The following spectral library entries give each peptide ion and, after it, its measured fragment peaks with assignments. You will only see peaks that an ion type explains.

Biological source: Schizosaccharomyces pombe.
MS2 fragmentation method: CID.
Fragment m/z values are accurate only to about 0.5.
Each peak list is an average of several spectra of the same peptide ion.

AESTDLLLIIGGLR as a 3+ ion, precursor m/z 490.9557
175.00[2%] y(1)+
201.00[5%] b(2)+
345.40[25%] y(3)+
402.20[100%] y(4)+
403.10[13%] y(4)+ iso1
515.30[38%] y(5)+
516.40[8%] y(5)+ iso1
535.30[47%] b(10)++
563.90[19%] b(11)++
617.20[8%] b(6)+
628.40[16%] y(6)+
629.50[4%] y(6)+ iso1
730.40[9%] b(7)+
731.40[2%] b(7)+ iso1
741.60[6%] y(7)+
843.40[35%] b(8)+
844.30[7%] b(8)+ iso1
956.40[21%] b(9)+
957.40[6%] b(9)+ iso1
Confidence: very high, 99%

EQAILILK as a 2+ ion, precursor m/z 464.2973
240.10[5%] b(2)-H2O+
260.20[11%] y(2)+
311.10[16%] b(3)-H2O+
373.30[24%] y(3)+
374.30[2%] y(3)+ iso1
424.20[58%] b(4)-H2O+
425.10[3%] b(4)-H2O+ iso1
455.20[28%] prec-H2O++
486.40[100%] y(4)+
487.40[4%] y(4)+ iso1
537.20[21%] b(5)-H2O+
538.20[2%] b(5)-H2O+ iso1
599.50[7%] y(5)+
650.30[16%] b(6)-H2O+
651.30[1%] b(6)-H2O+ iso1
670.50[14%] y(6)+
763.40[3%] b(7)-H2O+
Confidence: very high, 99%

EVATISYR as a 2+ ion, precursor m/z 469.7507
175.20[3%] y(1)+
201.10[3%] a(2)+
211.20[2%] b(2)-H2O+
229.10[3%] b(2)+
282.10[2%] b(3)-H2O+
338.20[9%] y(2)+
383.20[32%] b(4)-H2O+
384.10[3%] b(4)-H2O+ iso1
425.20[100%] y(3)+
426.30[5%] y(3)+ iso1
460.60[95%] prec-H2O++
496.20[32%] b(5)-H2O+
538.30[58%] y(4)+
539.40[6%] y(4)+ iso1
639.30[12%] y(5)+
710.40[18%] y(6)+
711.50[3%] y(6)+ iso1
Confidence: very high, 99%

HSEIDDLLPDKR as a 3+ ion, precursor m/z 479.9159
175.10[11%] y(1)+
258.20[40%] y(4)++
303.20[74%] y(2)+
371.20[56%] y(6)++
418.20[10%] y(3)+
429.00[16%] y(7)++
515.30[100%] y(4)+
516.40[15%] y(4)+ iso1
542.70[4%] y(9)++
650.80[24%] y(11)++
679.20[17%] b(6)-H2O+
697.10[57%] b(6)+
810.30[58%] b(7)+
923.20[32%] b(8)+
1135.30[15%] b(10)+
Confidence: very high, 99%

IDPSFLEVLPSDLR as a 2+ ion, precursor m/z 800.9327
288.30[11%] y(2)+
490.40[2%] y(4)+
542.20[4%] b(5)-H2O+
560.20[7%] b(5)+
587.30[100%] y(5)+
673.50[16%] b(6)+
686.90[62%] y(12)++
700.40[48%] y(6)+
791.60[8%] prec-H2O++
901.40[38%] b(8)+
902.40[5%] b(8)+ iso1
928.60[20%] y(8)+
929.60[4%] y(8)+ iso1
996.50[6%] b(9)-H2O+
1014.50[68%] b(9)+
1041.60[14%] y(9)+
1042.60[5%] y(9)+ iso1
1188.70[6%] y(10)+
1295.70[3%] b(12)-H2O+
1313.70[6%] b(12)+
Confidence: very high, 99%